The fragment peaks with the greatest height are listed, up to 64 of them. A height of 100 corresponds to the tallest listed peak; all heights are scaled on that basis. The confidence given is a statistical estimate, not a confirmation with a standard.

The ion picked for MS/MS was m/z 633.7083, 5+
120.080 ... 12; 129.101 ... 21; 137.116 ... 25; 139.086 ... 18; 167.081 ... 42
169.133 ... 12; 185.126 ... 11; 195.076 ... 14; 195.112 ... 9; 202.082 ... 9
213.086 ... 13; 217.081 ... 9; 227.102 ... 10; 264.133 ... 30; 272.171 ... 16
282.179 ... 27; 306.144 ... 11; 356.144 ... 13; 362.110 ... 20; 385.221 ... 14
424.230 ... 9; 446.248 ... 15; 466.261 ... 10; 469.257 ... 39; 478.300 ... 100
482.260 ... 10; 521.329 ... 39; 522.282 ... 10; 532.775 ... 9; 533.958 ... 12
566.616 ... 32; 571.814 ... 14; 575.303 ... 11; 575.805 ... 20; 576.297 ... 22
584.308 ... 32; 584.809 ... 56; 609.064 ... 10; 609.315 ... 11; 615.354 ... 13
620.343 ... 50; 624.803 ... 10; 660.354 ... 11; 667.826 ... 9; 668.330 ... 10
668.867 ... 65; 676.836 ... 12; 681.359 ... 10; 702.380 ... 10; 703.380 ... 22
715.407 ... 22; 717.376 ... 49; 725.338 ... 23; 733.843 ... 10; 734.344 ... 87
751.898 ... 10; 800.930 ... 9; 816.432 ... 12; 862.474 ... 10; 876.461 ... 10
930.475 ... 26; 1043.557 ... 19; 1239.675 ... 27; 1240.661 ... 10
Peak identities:
185.126 → y1
282.179 → y2
478.300 → y4
615.354 → y5
816.432 → y7
930.475 → y8
1043.557 → y9
522.282 → y9^2
571.814 → y10^2
1239.675 → y11
620.343 → y11^2
668.867 → y12^2
446.248 → y12^3
566.616 → y15^3
385.221 → b3
521.329 → b4
876.461 → b7
532.775 → b9^2
576.297 → b10^2
676.836 → b12^2
734.344 → b13^2
660.354 → y12-NH3^2
703.380 → y13-H3PO4^2
751.898 → y14-H3PO4^2
624.803 → b11-NH3^2
667.826 → b12-H2O^2
725.338 → b13-H2O^2
195.112 → int PP
202.082 → int SN
213.086 → int DP
227.102 → int PE
356.144 → int PEE
362.110 → int PPS[Phospho]
120.080 → immonium F
668.330 → b12-H2O^2 13C
1240.661 → y11 13C
Suggested sequence: R[Label:13C(6)15N(4)]AFK[Label:13C(6)15N(2)]PEETSSNSDPPS[Phospho]PPVLNNSHPVPR[Label:13C(6)15N(4)]
Conf.: 0.98
Elemental formula: C114[13C]18H207N30[15N]10O47P | Calculated mass: 3163.5082 Da | Explained intensity: 60% | Bonds covered: 17 of 27 | From protein: Zinc finger C3H1 domain-containing protein (ZFC3H1, O60293) | Taxon: Homo sapiens | Observed mass: 3163.505 Da

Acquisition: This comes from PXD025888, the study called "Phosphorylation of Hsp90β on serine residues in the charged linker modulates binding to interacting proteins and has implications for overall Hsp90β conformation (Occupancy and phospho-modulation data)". The sample under study is from Homo sapiens. MS instrument: Orbitrap Fusion.